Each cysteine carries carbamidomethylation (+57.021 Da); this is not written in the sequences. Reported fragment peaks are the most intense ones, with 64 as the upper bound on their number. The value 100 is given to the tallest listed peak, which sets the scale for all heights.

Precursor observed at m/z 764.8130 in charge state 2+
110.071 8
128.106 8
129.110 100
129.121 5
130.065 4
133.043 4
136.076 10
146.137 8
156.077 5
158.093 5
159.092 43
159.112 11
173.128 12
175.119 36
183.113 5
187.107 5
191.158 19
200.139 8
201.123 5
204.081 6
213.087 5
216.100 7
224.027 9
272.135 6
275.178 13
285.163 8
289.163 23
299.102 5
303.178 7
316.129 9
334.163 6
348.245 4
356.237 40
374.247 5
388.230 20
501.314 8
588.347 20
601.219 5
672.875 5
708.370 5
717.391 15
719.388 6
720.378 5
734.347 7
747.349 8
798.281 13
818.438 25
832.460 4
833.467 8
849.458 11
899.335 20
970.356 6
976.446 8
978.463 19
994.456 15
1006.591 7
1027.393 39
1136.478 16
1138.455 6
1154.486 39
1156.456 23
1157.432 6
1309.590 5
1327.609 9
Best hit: SVWEGATSCTCDR, almost certain, 99%
Modified residues: only the fixed ones | Error: +2.1 ppm | Bonds covered: 6 of 12 | From protein: Ephrin type-A receptor 4 (EPHA4, P54764) | Species: Homo sapiens | Measured neutral mass: 1527.611 Da | Cleavage: one end was not made by the enzyme | Stretches of unproven order: S1-V2, W3-E4, S8-D12
Peak annotations: y1 +R at 175.119, y6 at 798.281, y7 +T at 899.335, y8 +A at 970.356, y9 +G at 1027.393, b2 +SV at 187.107, y1-NH3 at 158.093, y2-H2O at 272.135, a2 at 159.112, immonium C(cam) at 133.043, immonium W at 159.092

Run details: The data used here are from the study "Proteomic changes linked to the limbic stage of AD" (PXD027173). Sample species: Homo sapiens. Experimental condition: material: brain tissue, entorhinal cortex; clinical group: Alzheimer's disease (Braak stage III-IV); extract: NAS-d3 chemical acetylation, unenriched peptides (global proteome and acetylome). The protein sample was treated with trypsin for digestion. Mass spectrometer Q Exactive HF, fragmentation HCD.